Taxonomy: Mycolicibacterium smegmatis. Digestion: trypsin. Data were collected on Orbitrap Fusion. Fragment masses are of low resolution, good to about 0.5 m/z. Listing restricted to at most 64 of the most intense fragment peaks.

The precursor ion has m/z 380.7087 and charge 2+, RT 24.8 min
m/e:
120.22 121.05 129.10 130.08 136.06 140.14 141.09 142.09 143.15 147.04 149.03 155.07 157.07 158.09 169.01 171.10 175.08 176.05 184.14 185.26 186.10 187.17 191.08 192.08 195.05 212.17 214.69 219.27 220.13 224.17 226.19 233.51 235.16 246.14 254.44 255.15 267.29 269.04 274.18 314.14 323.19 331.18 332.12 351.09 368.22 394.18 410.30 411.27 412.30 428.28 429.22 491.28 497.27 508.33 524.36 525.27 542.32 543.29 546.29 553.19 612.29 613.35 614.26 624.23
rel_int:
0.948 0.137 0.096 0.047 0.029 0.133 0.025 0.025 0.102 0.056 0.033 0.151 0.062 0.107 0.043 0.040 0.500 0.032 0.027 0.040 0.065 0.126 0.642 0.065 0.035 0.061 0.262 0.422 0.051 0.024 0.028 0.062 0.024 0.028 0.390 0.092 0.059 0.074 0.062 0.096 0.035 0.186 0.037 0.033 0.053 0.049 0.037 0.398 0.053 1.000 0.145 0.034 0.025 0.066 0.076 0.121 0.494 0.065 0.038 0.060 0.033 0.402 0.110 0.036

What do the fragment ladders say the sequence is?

Converting the precursor at m/z 380.7087 (2+) to neutral mass gives 759.403 Da.

y ladder as read from the C-terminus, with water plus a proton (19.018) as the base:
y1 175.08: +156.06 = R
y2 274.18: +99.10 = V
y3 331.18: +57.00 = G
y4 428.28: +97.10 = P
y5 542.32: +114.04 = N
y6 613.35: +71.03 = A
Whole peptide (MH+) minus the last y ion: 147.06 = F

Peptide matched to the spectrum: FANPGVR, computed mass 759.403 Da.

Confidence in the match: 0.99
Matched peaks: [(157.07, "y1-H2O"), (158.09, "y1-NH3"), (175.08, "y1"), (191.08, "a2"), (214.69, "y4++"), (219.27, "b2"), (274.18, "y2"), (314.14, "y3-NH3"), (331.18, "y3"), (411.27, "y4-NH3"), (428.28, "y4"), (429.22, "y4 13C"), (525.27, "y5-NH3"), (542.32, "y5"), (543.29, "y5 13C"), (613.35, "y6"), (614.26, "y6 13C")]